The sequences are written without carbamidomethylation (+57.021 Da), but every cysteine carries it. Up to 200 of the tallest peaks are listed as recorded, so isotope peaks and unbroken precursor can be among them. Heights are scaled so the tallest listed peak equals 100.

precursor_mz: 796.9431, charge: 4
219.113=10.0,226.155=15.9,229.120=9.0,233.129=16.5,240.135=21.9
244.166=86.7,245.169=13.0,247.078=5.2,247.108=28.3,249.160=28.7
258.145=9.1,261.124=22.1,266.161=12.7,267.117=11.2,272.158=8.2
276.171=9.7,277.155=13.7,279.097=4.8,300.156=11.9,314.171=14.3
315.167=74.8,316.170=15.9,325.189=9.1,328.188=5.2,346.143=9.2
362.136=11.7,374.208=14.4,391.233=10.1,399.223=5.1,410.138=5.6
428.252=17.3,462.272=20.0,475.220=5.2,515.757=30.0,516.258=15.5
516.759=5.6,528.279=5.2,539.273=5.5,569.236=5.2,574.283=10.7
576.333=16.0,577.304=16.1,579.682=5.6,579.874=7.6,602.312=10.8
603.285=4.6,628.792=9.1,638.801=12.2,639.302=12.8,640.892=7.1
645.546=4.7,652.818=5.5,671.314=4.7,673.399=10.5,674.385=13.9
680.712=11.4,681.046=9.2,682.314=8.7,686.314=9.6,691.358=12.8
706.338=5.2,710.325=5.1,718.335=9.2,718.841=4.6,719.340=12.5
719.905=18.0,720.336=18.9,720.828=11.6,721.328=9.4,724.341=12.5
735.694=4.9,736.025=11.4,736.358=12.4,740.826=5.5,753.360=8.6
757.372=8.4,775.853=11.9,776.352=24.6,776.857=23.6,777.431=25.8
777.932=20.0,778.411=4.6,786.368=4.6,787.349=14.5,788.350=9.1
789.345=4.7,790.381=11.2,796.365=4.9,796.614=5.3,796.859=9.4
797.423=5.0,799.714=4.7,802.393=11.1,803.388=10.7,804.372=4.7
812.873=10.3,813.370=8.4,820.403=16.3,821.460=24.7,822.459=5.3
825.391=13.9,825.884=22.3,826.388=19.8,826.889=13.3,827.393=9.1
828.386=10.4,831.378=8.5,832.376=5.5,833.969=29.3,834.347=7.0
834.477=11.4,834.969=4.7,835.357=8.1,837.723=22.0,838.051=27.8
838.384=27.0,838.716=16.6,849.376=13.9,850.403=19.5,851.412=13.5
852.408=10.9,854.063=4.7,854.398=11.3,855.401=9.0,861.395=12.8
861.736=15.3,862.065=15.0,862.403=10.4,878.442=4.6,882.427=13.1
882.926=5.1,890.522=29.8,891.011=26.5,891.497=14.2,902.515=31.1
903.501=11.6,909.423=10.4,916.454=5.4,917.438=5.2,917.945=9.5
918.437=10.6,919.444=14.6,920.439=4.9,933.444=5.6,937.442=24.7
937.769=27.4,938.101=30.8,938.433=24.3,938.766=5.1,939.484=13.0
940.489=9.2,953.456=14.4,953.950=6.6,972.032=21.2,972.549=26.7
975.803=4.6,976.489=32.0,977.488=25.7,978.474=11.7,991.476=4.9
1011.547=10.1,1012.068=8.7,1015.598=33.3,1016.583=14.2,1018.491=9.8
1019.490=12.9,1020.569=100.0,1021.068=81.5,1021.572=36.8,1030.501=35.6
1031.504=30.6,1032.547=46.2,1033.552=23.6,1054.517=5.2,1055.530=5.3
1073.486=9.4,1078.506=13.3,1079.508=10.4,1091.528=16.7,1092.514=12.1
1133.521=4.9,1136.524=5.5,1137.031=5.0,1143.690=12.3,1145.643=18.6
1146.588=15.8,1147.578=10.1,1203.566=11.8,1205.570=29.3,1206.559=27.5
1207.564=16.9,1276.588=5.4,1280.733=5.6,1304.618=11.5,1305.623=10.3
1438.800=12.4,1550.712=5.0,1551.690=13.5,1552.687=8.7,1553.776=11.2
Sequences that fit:
1. FKLGLDFPNLPYLIDGTHKITQSNAILR	0.99
Modifications: none
Precursor error: -0.4 ppm
Cleavages seen: 15 of 27
Protein: Glutathione S-transferase Mu 2 (GSTM2, P28161)
Residues: 51-78
Observed mass: 3183.743 Da
Residues whose order the peaks leave open: F1-K2, L3-D6, P8-N9, G16-T17, T21-Q22, S23-R28
Assigned peaks: 276.171 -> b2; 325.189 -> int. PNL; 374.208 -> int. LPY; 399.223 -> int. LGLD; 673.399 -> y6; 674.385 -> b6; 680.712 -> y18+++; 681.046 -> y18+++ isotope; 719.905 -> y13++; 777.431 -> y14++; 777.932 -> y14++ isotope; 821.460 -> b7; 822.459 -> b7 isotope; 833.969 -> y15++; 834.477 -> y15++ isotope; 890.522 -> y16++; 902.515 -> y8; 972.032 -> y17++; 1011.547 -> y18-H2O++; 1012.068 -> y18-NH3++; 1015.598 -> y9; 1020.569 -> y18++; 1021.068 -> y18++ isotope; 1021.572 -> y18++ 2nd isotope; 1032.547 -> b9; 1033.552 -> b9 isotope; 1143.690 -> y10; 1145.643 -> b10; 1280.733 -> y11; 1438.800 -> y13

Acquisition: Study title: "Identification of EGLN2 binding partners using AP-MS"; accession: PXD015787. Sample origin: Homo sapiens. Sample details: material: cell lysate GST pull-down; extract: GST affinity purification, tryptic peptides. The proteins underwent trypsin digestion. Instrument used: Q Exactive. Fragmentation used: HCD.